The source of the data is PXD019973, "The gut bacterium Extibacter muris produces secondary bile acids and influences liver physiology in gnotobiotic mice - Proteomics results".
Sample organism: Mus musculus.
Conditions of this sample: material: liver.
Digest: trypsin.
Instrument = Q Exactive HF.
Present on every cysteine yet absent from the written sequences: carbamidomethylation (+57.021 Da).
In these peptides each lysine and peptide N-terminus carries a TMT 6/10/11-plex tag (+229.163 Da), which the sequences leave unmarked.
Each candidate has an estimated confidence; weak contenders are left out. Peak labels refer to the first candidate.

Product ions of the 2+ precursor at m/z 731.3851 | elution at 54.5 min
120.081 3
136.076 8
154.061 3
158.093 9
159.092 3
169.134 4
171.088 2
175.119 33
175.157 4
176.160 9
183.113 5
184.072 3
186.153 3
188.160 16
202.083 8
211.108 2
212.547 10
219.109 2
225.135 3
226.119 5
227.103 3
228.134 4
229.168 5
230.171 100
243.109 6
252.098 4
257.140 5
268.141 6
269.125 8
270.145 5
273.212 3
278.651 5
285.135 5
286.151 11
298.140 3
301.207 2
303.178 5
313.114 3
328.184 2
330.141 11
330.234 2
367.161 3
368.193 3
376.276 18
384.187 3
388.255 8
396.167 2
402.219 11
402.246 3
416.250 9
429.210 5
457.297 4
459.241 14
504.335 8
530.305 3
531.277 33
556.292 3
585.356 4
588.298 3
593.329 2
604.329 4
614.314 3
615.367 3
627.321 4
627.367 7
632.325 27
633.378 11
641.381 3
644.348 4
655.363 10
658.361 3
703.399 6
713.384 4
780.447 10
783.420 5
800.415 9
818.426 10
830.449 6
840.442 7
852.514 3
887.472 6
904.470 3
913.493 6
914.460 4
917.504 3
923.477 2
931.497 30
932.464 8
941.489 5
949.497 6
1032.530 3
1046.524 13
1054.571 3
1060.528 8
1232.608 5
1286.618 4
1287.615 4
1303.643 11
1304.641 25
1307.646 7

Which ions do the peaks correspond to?
y1 175.119; y2 303.178; y3 402.246; y4 530.305; y5 644.348; y7 830.449; y8 931.497; y9 1046.524; b1 416.250; b2 531.277; b3 632.325; b5 818.426; b6 932.464; b7 1060.528; y1-NH3 158.093; y2-NH3 286.151; y5-NH3 627.321; y8-H2O 913.493; b3-H2O 614.314; b4-H2O 713.384; b5-H2O 800.415; b6-H2O 914.460; a1 388.255; a3 604.329; a6 904.470; a7 1032.530; int. SNQ 330.141; int. VSNQ 429.210; Imm-W 159.092; tag ion 230.171

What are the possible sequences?
1. WDTVSNQVQR (prob. 0.99)

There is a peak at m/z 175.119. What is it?
Peak at m/z 175.119, assigned y1: the last residue (R), charge 1+.

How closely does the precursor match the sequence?
theoretical_mz=731.3860; error=-1.3 ppm.

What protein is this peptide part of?
Regucalcin (Rgn, Q64374), residues 42 to 51.

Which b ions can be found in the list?
b1, b2, b3, b5, b6 and b7.